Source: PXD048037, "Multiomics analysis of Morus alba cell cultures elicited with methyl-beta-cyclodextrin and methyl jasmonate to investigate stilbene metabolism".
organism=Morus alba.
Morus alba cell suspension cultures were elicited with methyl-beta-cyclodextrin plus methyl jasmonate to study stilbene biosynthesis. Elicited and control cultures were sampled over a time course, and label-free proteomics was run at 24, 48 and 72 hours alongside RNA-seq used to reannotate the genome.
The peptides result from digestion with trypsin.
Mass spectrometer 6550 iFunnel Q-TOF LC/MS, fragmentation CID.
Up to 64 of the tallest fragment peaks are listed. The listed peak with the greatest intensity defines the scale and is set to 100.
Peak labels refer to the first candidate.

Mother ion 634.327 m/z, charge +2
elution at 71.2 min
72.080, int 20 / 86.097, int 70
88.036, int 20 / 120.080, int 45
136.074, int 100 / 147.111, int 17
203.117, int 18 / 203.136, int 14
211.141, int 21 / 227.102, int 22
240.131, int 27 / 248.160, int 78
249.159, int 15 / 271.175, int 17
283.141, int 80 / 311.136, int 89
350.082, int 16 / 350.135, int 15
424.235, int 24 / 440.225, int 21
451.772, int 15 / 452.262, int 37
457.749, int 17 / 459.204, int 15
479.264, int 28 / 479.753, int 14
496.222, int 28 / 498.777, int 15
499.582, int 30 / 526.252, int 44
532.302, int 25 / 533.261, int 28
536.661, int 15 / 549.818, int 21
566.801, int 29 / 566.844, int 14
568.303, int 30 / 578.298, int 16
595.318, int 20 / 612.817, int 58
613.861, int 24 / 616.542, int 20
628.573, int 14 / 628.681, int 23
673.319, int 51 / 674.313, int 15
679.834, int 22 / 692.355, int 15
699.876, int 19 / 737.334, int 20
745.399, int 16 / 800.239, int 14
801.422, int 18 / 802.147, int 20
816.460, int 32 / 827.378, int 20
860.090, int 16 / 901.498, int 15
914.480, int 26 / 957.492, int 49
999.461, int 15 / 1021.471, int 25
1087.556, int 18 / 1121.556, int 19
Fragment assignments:
y1 +K: 147.111
y2 +T: 248.160
y4 +YD: 526.252
y5 +F: 673.319
y7 +LK[+43.0058]: 957.492
y7^2+: 479.264
b2 +YF: 311.136
b4 +LK[+43.0058]: 595.318
y6-17: 827.378
y8-17: 1087.556
b4-17: 578.298
a2: 283.141
immonium L/I: 86.097
immonium F: 120.080
immonium Y: 136.074
Top candidate: YFLK[+43.0058]FYDTK
Assignment confidence: probable
Close rivals: none in contention
Modifications: carbamylation on K4; Chemical formula: C63H86N12O16; Calculated monoisotopic mass: 1266.6285 Da; Matched intensity: 41%; Neutral mass: 1266.639 Da